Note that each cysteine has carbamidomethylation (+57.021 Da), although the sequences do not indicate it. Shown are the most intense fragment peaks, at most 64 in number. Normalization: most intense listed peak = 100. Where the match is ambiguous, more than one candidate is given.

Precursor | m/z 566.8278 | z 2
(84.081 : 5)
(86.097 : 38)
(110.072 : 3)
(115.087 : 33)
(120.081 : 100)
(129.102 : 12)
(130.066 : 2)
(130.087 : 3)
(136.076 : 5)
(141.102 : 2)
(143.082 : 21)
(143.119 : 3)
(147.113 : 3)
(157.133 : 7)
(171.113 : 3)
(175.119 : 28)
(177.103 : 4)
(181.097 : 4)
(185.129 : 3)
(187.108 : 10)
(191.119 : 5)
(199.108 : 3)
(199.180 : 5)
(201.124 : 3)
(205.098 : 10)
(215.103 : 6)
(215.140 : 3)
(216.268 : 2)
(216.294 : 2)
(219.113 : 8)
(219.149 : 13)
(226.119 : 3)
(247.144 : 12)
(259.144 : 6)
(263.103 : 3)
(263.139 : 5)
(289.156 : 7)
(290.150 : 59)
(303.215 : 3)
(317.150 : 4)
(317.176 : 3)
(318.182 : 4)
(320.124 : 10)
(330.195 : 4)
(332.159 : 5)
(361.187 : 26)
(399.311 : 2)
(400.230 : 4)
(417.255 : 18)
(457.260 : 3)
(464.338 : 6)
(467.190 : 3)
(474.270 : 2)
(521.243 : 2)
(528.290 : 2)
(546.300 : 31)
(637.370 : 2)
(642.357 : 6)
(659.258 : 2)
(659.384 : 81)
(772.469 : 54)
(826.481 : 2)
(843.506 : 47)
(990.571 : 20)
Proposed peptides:
1. (+43.01)-VFAILENKR: highly likely, 85%
PTMs: carbamylation on the N-terminus
Calculated monoisotopic mass: 1131.6400 Da
Intensity explained: 77%
Cleavages seen: 8 of 8
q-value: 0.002
From protein: Tenascin (Tnc, Q80YX1)
Residues: 692-700
Neutral mass: 1131.641 Da
Residues the ladder does not order: none
Annotated peaks: 84.081 -> Imm-K-NH3, 86.097 -> Imm-L/I, 115.087 -> a1, 120.081 -> Imm-F, 143.082 -> b1, 157.133 -> AI-CO internal, 175.119 -> y1, 185.129 -> AI internal, 191.119 -> FA-CO internal, 219.113 -> FA internal, 290.150 -> b2, 303.215 -> y2, 330.195 -> y5²⁺, 361.187 -> b3, 400.230 -> y3-NH3, 417.255 -> y3, 474.270 -> b4, 528.290 -> y4-H2O, 546.300 -> y4, 642.357 -> y5-NH3, 659.384 -> y5, 772.469 -> y6, 826.481 -> y7-NH3, 843.506 -> y7, 990.571 -> y8

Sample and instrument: Species sampled: Mus musculus. Experimental condition: strain: C57BL/6; material: knee joint cartilage; health: osteoarthritis (anterior cruciate ligament transection). The protease used was trypsin. The instrument in this experiment was Q Exactive HF.